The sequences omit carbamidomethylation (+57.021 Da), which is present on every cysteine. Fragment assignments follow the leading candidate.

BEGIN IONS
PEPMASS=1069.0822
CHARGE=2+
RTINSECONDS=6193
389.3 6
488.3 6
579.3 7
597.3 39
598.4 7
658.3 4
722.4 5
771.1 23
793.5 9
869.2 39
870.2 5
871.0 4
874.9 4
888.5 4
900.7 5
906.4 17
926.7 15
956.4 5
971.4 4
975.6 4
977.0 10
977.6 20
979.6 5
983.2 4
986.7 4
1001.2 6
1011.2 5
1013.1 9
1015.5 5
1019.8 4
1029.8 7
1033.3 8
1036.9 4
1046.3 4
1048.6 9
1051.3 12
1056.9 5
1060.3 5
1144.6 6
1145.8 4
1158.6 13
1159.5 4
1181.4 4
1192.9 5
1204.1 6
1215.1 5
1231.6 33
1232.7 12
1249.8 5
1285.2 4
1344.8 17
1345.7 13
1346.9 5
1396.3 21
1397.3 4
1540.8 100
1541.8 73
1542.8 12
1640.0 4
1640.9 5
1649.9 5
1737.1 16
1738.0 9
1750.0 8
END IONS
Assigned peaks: 1540.8 (y14), 1541.8 (y14 M+1), 597.3 (b6), 869.2 (y16^2), 1231.6 (y11), 771.1 (y14^2), 906.4 (b9), 1344.8 (y12), 1737.1 (y16), 926.7 (y17^2), 1345.7 (y12 M+1), 1232.7 (y11 M+1), 977.0 (y18^2), 1738.0 (y16 M+1), 793.5 (b8), 1029.8 (y9), 598.4 (b6 M+1), 579.3 (b6-H2O), 488.3 (y4), 1144.6 (y10), 389.3 (y3), 900.7 (y8), 1649.9 (b16), 1060.3 (p-H2O^2), 722.4 (y13^2), 1640.9 (y15 M+1), 888.5 (b9-H2O), 1145.8 (y10 M+1), 658.3 (y6), 1640.0 (y15), 975.6 (b10-H2O)
Possible identities:
* AITDPVPVLSDEEIAVVLEK - 0.99
Error: -3.1 ppm
Bond coverage: 14 of 19
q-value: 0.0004
Protein's organism: Escherichia coli
Precursor neutral mass: 2136.150 Da
Cleavage: one end was not made by the enzyme
Stretches of unproven order: A1-I2, E13-I14, A15-V16, L18-K20

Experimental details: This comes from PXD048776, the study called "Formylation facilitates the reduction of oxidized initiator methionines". organism=Escherichia coli. The sample: method: C18 nanoLC, Orbitrap Fusion Lumos, positive mode, DDA CID. Proteins were digested with trypsin. Peptide fragmentation: CID. Fragment m/z values are accurate only to about 0.5.